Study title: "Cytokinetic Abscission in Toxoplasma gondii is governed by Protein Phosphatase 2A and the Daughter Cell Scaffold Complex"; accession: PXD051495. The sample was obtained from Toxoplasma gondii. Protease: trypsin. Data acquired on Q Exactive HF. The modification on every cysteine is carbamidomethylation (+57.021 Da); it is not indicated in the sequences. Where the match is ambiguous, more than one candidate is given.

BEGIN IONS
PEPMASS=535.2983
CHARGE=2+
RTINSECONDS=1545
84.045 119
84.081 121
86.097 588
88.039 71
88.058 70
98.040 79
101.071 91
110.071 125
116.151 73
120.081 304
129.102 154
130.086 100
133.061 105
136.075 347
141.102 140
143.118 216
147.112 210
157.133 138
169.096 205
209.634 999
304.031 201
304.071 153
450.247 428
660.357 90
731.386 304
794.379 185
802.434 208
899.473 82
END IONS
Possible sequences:
1. AVPAAEAEALK 99%
Modified residues: none; Molecular formula: C47H80N12O16; Calculated monoisotopic mass: 1068.5815 Da; Mass error: +0.5 ppm; Share of listed intensity explained: 44%; Backbone bonds with an ion: 5 of 10; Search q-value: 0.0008; Observed mass: 1068.582 Da; Residues the ladder does not order: A1-V2, E6-L10
Peak identities:
147.112  y1
660.357  y6
731.386  y7
802.434  y8
899.473  y9
450.247  y9 2+
129.102  y1-H2O
130.086  y1-NH3
143.118  a2
84.045  E-H2O immonium
84.081  K-NH3 immonium
86.097  L/I immonium